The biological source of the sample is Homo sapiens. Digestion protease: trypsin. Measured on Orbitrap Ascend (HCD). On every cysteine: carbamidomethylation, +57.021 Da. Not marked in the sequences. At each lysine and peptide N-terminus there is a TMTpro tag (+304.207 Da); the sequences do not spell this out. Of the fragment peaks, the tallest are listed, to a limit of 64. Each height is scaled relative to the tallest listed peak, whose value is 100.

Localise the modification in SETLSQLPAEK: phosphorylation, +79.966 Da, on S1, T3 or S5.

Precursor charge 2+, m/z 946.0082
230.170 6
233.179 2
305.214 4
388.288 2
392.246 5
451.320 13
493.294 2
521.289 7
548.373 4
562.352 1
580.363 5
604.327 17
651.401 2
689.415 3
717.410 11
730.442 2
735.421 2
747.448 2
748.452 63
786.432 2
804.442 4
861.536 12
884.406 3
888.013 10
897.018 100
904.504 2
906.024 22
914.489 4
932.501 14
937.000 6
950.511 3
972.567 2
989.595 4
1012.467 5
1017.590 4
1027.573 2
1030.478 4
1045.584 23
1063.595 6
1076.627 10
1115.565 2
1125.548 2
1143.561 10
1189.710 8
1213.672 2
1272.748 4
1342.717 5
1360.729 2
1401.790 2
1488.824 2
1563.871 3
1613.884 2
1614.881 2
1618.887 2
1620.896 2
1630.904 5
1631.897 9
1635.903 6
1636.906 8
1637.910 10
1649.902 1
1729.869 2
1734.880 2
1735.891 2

b1 at 392.246 and b2 at 521.289: consistent with T3, not with S1. y7 at 1076.627 and y8 at 1189.710 can be matched with the modification on T3, but not with it on S5. T3 is the site: SET[Phospho]LSQLPAEK.

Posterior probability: 99%
Labelled peaks: cleaved tag at 305.21, b1 at 392.25, y1 at 451.32, a2 at 493.29, b2 at 521.29, y2-H2O at 562.35, y2 at 580.36, b3-H3PO4 at 604.33, y3 at 651.40, b4-H3PO4 at 717.41, y4-H2O at 730.44, y4 at 748.45, b5-H3PO4 at 804.44, y5 at 861.54, b5-H2O at 884.41, p-H3PO4^2 at 897.02, b6-H3PO4 at 932.50, p-H2O^2 at 937.00, y6-NH3 at 972.57, y6 at 989.60, b6-H2O at 1012.47, b6 at 1030.48, b7-H3PO4 at 1045.58, y7 at 1076.63, a7 at 1115.57, b7-H2O at 1125.55, b7 at 1143.56, y8 at 1189.71, b9-H3PO4 at 1213.67, y9-H3PO4 at 1272.75, b10-H3PO4 at 1342.72, y10-H3PO4 at 1401.79